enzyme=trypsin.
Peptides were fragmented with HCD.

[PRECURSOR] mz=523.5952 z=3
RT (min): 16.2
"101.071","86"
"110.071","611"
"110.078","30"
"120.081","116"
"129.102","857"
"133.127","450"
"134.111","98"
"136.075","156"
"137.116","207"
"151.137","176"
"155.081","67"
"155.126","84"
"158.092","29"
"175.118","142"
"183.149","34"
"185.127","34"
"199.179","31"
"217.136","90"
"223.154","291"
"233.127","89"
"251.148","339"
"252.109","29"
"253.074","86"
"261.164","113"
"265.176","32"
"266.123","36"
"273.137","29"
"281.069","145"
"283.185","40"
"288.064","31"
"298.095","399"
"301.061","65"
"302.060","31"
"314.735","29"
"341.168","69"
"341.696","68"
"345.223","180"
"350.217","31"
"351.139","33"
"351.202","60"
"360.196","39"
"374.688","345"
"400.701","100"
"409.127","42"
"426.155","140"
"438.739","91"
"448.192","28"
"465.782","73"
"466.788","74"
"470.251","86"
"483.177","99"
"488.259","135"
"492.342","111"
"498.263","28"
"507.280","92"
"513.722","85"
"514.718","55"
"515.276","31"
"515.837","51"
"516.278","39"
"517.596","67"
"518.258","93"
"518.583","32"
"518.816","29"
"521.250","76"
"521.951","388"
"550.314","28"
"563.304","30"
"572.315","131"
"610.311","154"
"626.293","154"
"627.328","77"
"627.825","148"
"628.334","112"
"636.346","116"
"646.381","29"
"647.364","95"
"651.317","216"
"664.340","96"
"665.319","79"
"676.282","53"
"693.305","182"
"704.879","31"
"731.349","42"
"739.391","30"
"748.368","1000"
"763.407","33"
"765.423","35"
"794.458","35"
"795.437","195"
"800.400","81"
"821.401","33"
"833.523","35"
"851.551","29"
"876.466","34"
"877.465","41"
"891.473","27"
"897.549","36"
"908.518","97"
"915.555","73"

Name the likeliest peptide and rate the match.
C(cam)HQGPIKPYQQGR
How sure: high, 99%

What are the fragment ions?
y6 748.368; immonium H 110.071; b2 298.095; y6^2+ 374.688; y5 651.317; b6 693.305; immonium Y 136.075; y11-NH3^2+ 627.825; y1 175.118; b3 426.155; y4 488.259; y10^2+ 572.315; y11^2+ 636.346; b4 483.177; y7^2+ 438.739; immonium Q 101.071; y12^3+ 470.251; a6 665.319; precursor-H2O^3+ 517.596; b6-NH3 676.282; y6-NH3 731.349; b3-NH3 409.127; y3 360.196; y7 876.466; b7 821.401; y12^2+ 704.879; y1-NH3 158.092